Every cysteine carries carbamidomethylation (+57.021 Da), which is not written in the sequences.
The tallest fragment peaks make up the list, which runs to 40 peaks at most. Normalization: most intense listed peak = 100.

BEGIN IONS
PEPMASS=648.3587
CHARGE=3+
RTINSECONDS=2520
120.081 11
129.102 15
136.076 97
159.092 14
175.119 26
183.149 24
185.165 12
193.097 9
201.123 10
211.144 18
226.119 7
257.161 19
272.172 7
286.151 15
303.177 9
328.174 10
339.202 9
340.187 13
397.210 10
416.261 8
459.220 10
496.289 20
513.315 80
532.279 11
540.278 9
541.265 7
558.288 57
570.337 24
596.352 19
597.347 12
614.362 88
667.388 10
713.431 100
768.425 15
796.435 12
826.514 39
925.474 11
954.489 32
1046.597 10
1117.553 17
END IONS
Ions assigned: 713.431 = y6; 136.076 = Y immonium; 614.362 = y5; 513.315 = y4; 558.288 = b5; 826.514 = y7; 954.489 = b9; 175.119 = y1; 183.149 = int(PL-CO); 496.289 = y4-NH3; 596.352 = y5-H2O; 257.161 = y4++; 211.144 = int(PL); 1117.553 = b10; 768.425 = b7; 286.151 = y2-NH3; 340.187 = int(PLE); 1046.597 = y9; 328.174 = b6++; 459.220 = b4; 397.210 = int(PLEG); 201.123 = int(VT); 540.278 = b5-H2O; 303.177 = y2; 339.202 = int(PIQ); 416.261 = y3; 226.119 = b2-NH3; 541.265 = b5-NH3
Leading candidate: KNTDVPLEGYLVTPIQR
Match confidence: 0.99
Alternatives: none
Modified residues: none
Monoisotopic mass: 1942.0524 Da
Bond coverage: 13 of 16
Observed mass: 1942.054 Da
Order taken from the database: K1-D4

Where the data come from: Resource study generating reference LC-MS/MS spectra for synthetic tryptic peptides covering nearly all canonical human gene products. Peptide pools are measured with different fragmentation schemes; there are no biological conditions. Sample details: run type: standard. Ions fragmented via HCD. The peptides are synthetic standards.